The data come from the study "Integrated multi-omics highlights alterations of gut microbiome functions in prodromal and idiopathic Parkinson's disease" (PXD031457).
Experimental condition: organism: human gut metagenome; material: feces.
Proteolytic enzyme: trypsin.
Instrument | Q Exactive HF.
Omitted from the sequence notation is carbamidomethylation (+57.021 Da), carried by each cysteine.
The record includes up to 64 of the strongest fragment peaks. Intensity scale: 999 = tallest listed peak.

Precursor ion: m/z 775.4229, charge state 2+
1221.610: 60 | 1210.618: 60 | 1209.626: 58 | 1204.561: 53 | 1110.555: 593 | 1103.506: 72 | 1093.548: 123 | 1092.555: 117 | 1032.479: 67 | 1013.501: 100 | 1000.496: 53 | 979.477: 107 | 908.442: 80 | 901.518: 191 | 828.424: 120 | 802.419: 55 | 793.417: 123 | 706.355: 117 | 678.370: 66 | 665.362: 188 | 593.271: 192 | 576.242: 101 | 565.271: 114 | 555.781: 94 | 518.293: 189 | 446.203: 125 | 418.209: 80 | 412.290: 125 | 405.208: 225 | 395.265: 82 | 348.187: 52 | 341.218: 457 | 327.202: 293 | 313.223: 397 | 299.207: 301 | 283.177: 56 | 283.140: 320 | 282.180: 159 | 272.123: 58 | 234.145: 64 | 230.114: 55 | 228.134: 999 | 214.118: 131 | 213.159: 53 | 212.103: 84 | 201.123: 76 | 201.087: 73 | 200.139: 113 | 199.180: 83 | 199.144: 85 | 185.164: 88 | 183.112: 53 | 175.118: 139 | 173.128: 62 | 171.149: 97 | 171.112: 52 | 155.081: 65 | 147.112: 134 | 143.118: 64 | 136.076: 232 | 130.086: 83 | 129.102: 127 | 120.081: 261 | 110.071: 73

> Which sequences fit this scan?
GGLIVPGQYFIGNSK (confidence 99%)

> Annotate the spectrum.
147.112: y1
234.145: y2
348.187: y3
405.208: y4
518.293: y5
665.362: y6
828.424: y7
1013.501: y9
1110.555: y10
555.781: y10++
1209.626: y11
228.134: b3
341.218: b4
129.102: y1-H2O
130.086: y1-NH3
1092.555: y10-H2O
200.139: a3
313.223: a4
143.118: internal-GL-CO
155.081: internal-PG
171.112: internal-GL
185.164: internal-IV-CO
213.159: internal-IV
283.140: internal-PGQ
446.203: internal-PGQY
593.271: internal-PGQYF
706.355: internal-PGQYFI
120.081: immonium F
136.076: immonium Y

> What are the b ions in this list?
b3 and b4.

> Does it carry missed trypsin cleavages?
There are none.

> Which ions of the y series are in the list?
y1, y2, y3, y4, y5, y6, y7, y9, y10 and y11.